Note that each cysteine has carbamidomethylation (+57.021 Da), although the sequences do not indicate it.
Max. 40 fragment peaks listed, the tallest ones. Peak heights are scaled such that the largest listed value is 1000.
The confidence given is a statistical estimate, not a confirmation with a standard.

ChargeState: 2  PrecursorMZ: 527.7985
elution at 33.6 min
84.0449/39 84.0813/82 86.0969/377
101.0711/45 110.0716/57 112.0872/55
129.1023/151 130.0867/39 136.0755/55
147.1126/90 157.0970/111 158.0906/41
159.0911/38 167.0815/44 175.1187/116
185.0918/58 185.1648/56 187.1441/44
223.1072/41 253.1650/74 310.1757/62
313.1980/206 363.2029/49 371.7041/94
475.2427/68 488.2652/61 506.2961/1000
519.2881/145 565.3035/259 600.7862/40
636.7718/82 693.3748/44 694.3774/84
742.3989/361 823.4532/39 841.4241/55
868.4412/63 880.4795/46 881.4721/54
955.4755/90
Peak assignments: {"immonium L/I": 86.0969, "immonium R-NH3": 112.0872, "a1": 129.1023, "b1": 157.0970, "y1-NH3": 158.0906, "immonium W": 159.0911, "y1": 175.1187, "b2": 313.1980, "y7++": 371.7041, "y4": 475.2427, "precursor-NH3++": 519.2881, "y7": 742.3989, "b7": 823.4532, "b8": 880.4795, "y8-NH3": 881.4721}
First choice: [+43.0058]-IRPAVGWGR
Match confidence: very likely
Competing matches: none
Modifications: carbamylation on the N-terminus
Elemental formula: C47H75N17O11
Theoretical neutral mass: 1053.5832 Da
Intensity explained: 42%
Backbone bonds with an ion: 5 of 8
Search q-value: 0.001
From protein: Lysyl oxidase homolog 3 (LOXL3, P58215)
Taxon: Homo sapiens
Measured neutral mass: 1053.582 Da
Residues the ladder does not order: P3-V5, G6-W7

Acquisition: Material from Homo sapiens was analysed. The enzyme used for digestion was trypsin. Note that fragmentation was by HCD.